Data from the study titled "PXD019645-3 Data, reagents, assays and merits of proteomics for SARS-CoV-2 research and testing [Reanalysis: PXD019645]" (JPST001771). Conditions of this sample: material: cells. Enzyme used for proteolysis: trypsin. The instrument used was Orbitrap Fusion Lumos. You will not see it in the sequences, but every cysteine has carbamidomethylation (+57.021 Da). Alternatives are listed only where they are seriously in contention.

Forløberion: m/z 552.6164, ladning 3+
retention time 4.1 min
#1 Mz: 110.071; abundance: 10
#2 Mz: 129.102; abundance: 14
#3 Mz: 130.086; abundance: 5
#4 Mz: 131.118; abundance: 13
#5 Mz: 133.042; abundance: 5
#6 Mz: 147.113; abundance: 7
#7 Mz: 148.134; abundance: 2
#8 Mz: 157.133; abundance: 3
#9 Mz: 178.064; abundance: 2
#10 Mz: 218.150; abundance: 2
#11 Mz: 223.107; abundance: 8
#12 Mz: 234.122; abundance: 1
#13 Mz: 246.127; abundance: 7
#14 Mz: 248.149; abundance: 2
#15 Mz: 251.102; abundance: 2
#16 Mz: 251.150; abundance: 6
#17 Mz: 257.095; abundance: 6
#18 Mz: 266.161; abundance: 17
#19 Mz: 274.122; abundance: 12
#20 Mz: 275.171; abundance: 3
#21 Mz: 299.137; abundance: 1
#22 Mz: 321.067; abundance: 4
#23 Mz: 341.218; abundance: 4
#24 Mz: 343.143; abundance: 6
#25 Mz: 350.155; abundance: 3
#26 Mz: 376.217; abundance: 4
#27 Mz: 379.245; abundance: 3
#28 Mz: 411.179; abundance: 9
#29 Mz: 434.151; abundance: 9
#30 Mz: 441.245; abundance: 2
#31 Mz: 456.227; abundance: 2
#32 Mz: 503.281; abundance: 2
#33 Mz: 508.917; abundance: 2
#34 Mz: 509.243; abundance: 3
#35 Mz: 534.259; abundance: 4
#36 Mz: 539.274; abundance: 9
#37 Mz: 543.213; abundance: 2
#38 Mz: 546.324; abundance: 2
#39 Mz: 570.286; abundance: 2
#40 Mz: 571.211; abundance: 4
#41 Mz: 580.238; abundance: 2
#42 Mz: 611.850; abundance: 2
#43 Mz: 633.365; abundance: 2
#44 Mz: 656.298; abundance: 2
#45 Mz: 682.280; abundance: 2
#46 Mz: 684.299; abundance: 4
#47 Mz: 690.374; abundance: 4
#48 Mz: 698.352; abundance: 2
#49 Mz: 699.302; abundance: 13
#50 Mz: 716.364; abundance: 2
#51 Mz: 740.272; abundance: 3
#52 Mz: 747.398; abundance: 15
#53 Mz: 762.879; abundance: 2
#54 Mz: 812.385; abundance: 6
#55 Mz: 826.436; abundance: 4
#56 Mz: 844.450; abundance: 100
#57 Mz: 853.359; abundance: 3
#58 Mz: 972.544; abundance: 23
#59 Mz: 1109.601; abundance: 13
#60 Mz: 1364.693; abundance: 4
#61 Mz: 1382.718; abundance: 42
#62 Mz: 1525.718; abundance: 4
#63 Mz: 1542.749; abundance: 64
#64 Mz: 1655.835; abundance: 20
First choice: LCCLHKPGGSGLTGAK (confident)
Modified residues: only the fixed ones
Molecular formula: C69H118N22O21S2
Theoretical neutral mass: 1654.8283 Da
Matched intensity: 81%
Bonds covered: 13 of 15
Measured neutral mass: 1654.827 Da
Residues whose order the peaks leave open: G9-S10, G11-L12
Marked peaks: 110.071 -> imm. H, 129.102 -> y1-H2O, 130.086 -> y1-NH3, 133.042 -> imm. C(cam), 147.113 -> y1, 218.150 -> y2, 246.127 -> a2, 251.150 -> internal-LH, 266.161 -> internal-HK, 274.122 -> b2, 275.171 -> y3, 299.137 -> internal-PGGS, 321.067 -> internal-CC, 376.217 -> y4, 379.245 -> internal-LHK, 411.179 -> internal-CLH, 434.151 -> b3, 539.274 -> internal-CLHK, 546.324 -> y6, 571.211 -> internal-CCLH, 611.850 -> y13++, 656.298 -> a5, 684.299 -> b5, 690.374 -> y8, 747.398 -> y9, 762.879 -> y15-H2O++, 812.385 -> b6, 826.436 -> y10-H2O, 844.450 -> y10, 972.544 -> y11, 1109.601 -> y12, 1382.718 -> y14, 1525.718 -> y15-NH3, 1542.749 -> y15, 1655.835 -> precursor